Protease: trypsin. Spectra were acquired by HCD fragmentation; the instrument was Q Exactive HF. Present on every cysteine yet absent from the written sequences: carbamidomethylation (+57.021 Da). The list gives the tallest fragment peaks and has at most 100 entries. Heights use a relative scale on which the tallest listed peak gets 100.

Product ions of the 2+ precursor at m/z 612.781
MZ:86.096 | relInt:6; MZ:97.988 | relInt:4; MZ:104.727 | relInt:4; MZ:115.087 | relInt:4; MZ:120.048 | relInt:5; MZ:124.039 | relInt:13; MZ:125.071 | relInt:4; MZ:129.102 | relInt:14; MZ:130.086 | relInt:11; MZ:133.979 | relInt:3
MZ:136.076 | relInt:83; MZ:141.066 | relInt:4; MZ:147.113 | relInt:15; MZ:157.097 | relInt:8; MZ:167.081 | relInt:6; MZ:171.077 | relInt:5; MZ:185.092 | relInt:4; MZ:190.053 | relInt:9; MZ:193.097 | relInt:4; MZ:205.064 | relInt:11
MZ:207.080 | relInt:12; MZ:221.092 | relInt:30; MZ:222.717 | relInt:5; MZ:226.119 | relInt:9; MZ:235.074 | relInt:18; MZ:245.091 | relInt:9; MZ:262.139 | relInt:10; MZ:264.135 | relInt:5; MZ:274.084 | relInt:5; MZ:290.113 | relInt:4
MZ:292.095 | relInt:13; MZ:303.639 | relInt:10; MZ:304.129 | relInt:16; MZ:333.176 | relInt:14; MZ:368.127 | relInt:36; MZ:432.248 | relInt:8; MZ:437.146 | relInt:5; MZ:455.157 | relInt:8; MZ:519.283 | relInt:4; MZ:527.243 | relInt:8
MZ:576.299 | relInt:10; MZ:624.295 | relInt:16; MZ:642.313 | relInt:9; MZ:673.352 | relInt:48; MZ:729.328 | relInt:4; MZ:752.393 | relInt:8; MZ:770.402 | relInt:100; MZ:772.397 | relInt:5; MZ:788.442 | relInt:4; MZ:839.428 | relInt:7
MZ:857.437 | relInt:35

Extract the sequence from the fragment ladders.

The precursor at m/z 612.781 with charge 2+ has a neutral mass of 1223.547 Da.

The y series is read from the C-terminus and starts from water plus a proton (19.018):
y1 147.113: +128.095 = K
y2 262.139: +115.026 = D
y3 333.176: +71.037 = A
y4 432.248: +99.072 = V
y5 519.283: +87.035 = S
y6 576.299: +57.016 = G
y7 673.352: +97.053 = P
y8 770.402: +97.050 = P
y9 857.437: +87.035 = S
MH+ - last y ion: 367.12 = unidentified residues

b ladder, starting at 1.007 for a proton, read from the N-terminus:
b2 221.092: +220.085 = a gap consistent with G + Y
b3 368.127: +147.035 = M(+15.99)
b4 455.157: +87.030 = S

Result: [220.085 Da]M[Oxidation]SPPGSVADK, incomplete where a mass is shown.

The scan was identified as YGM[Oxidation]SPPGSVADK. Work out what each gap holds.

Gap 220.085 -> YG (220.085)
Peptide mass: 1223.549 Da (calculated).

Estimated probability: 0.99
Fragment assignments: y1-H2O at 129.102; y1-NH3 at 130.086; immonium Y at 136.076; y1 at 147.113; int(SP-CO) at 157.097; int(SP-H2O) at 167.081; int(SP) at 185.092; a2 at 193.097; int(GM[Oxidation]) at 205.064; int(M[Oxidation]S-CO) at 207.080; b2 at 221.092; int(M[Oxidation]S) at 235.074; y2 at 262.139; int(GM[Oxidation]S-H2O) at 274.084; int(GM[Oxidation]S) at 292.095; b3-CH4SO at 304.129; y3 at 333.176; b3 at 368.127; y4 at 432.248; b4-H2O at 437.146; b4 at 455.157; y5 at 519.283; int(PGSVAD) at 527.243; y6 at 576.299; y7 at 673.352; y8-H2O at 752.393; y8 at 770.402; y9-H2O at 839.428; y9 at 857.437